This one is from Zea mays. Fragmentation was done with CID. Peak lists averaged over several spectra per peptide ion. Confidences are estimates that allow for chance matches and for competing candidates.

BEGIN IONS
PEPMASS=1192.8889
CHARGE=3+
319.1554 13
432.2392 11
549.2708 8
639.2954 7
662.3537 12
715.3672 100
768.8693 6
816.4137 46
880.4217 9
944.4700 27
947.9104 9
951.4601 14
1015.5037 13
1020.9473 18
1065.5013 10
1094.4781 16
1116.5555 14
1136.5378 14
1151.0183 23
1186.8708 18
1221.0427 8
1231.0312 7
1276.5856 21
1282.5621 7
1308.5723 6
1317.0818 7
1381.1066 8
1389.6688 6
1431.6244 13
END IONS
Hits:
  HTGPGVLSMANAGPDTN[Deamidated]GSQFFIC[Carbamidomethyl]TAQTPWLDGK, fairly high
  HTGPGVLSMANAGPDTNGSQ[Deamidated]FFIC[Carbamidomethyl]TAQTPWLDGK, very low
The site of the modification is ambiguous.
Formula: C156H234N42O51S2; Calculated monoisotopic mass: 3575.6450 Da; Intensity explained: 95%; Order not shown by the fragments: H1-V6, S8-M9, G13-F21, P29-W30, D32-K34
Assignments (top candidate): 319.1554 y3, 432.2392 y4, 715.3672 y6, 816.4137 y7, 944.4700 y8, 1015.5037 y9, 1116.5555 y10, 1276.5856 y11, 1389.6688 y12, 768.8693 y13++, 1221.0427 y22++, 549.2708 b6, 662.3537 b7, 880.4217 b9, 951.4601 b10, 1065.5013 b11, 1136.5378 b12, 1020.9473 b21++, 1094.4781 b22++, 1151.0183 b23++, 1231.0312 b24++, 1317.0818 b26++, 1381.1066 b27++, 1431.6244 b28++, 1308.5723 b26-NH3++, 1186.8708 precursor-H2O+++